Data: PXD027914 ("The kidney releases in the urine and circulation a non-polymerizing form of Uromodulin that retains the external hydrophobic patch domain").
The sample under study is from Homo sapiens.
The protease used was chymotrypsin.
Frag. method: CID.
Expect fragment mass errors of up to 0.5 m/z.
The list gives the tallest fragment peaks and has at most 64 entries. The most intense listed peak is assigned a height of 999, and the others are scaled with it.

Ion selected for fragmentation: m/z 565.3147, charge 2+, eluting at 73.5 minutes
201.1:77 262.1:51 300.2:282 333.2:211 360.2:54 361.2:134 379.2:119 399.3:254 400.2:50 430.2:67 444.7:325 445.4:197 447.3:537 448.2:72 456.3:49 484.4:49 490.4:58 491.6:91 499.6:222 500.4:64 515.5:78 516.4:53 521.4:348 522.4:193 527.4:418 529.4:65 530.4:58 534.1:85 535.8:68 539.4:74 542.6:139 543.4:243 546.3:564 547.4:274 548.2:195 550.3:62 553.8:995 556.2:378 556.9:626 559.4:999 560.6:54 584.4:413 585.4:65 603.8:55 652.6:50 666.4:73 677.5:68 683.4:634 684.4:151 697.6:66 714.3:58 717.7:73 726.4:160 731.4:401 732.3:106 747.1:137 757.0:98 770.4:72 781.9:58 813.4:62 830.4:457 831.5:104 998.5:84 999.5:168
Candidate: SLVVGQVSNNL, very high
Modified residues: none | Formula: C48H84N14O17 | Bonds covered: 8 of 10 | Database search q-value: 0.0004 | Measured neutral mass: 1128.615 Da | Stretches of unproven order: S1-L2
Marked peaks: b2 (201.1), b3 (300.2), y3 (360.2), b4 (399.3), b4 isotope (400.2), y4-NH3 (430.2), y4 (447.3), y4 isotope (448.2), b5 (456.3), y5 (546.3), y5 isotope (547.4), p-H2O^2 (556.2), b6 (584.4), b6 isotope (585.4), b7-NH3 (666.4), b7 (683.4), b7 isotope (684.4), y7-NH3 (714.3), y7 (731.4), y7 isotope (732.3), b8 (770.4), y8-NH3 (813.4), y8 (830.4), y8 isotope (831.5), b10 (998.5)